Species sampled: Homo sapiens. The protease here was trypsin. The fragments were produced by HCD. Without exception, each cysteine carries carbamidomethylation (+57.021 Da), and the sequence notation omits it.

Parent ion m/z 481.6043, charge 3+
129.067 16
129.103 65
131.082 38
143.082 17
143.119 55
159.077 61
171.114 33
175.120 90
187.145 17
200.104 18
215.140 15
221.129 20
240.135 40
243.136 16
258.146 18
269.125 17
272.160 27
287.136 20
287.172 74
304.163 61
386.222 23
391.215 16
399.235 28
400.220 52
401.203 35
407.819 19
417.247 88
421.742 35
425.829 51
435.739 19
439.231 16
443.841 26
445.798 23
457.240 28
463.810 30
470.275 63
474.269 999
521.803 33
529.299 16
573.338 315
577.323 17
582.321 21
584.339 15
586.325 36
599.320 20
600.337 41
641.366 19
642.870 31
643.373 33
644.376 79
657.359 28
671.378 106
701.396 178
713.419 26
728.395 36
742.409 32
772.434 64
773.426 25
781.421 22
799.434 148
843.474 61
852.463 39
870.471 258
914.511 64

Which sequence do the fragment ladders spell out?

The precursor, m/z 481.6043 with charge state 3+, has neutral mass 1441.791 Da.

The y series is read from the C-terminus and starts from water plus a proton (19.018):
y1 175.120: +156.102 = R
y2 304.163: +129.043 = E
y3 417.247: +113.084 = L/I
y4 474.269: +57.022 = G
y5 573.338: +99.069 = V
y6 644.376: +71.038 = A
y7 701.396: +57.020 = G
y8 772.434: +71.038 = A
y9 843.474: +71.040 = A
y10 914.511: +71.037 = A
Taking the last y ion from MH+ leaves 528.29 = residues not identified by this step

The b series is read from the N-terminus and starts from a proton (1.007):
b2 159.077: +158.070 = possibly A + S, or G + T (order not shown)
b3 272.160: +113.083 = L/I
b4 401.203: +129.043 = E
b5 529.299: +128.096 = K
b6 600.337: +71.038 = A
b7 671.378: +71.041 = A
b8 742.409: +71.031 = A
b9 799.434: +57.025 = G
b10 870.471: +71.037 = A

Result: <gap 158.070>LEKAAAGAVGLER, incomplete where a mass is shown. L is written for L/I.

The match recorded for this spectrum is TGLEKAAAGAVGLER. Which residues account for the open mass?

- TG: calculated 158.069, observed 158.070
Whole peptide: calculated 1441.789 Da, measured 1441.791.

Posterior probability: 0.99
Explained peaks: AG internal 129.067; a2 131.082; AA internal 143.082; GL-CO internal 143.119; b2 159.077; GL internal 171.114; y1 175.120; AAG internal 200.104; LE-CO internal 215.140; EK-H2O internal 240.135; LE internal 243.136; EK internal 258.146; b3 272.160; y2-NH3 287.136; y5 2+ 287.172; y2 304.163; b9-H2O 2+ 391.215; y3-H2O 399.235; b9 2+ 400.220; b4 401.203; y3 417.247; b10 2+ 435.739; y4-NH3 457.240; y4 474.269; y11 2+ 521.803; b5 529.299; y5 573.338; y12-H2O 2+ 577.323; b6-H2O 582.321; y12 2+ 586.325; b6 600.337; y13 2+ 642.870; y13 2+ 13C 643.373; y6 644.376; b7 671.378; y7 701.396; b8 742.409; y8 772.434; b9-H2O 781.421; b9 799.434; y9 843.474; b10-H2O 852.463; b10 870.471; y10 914.511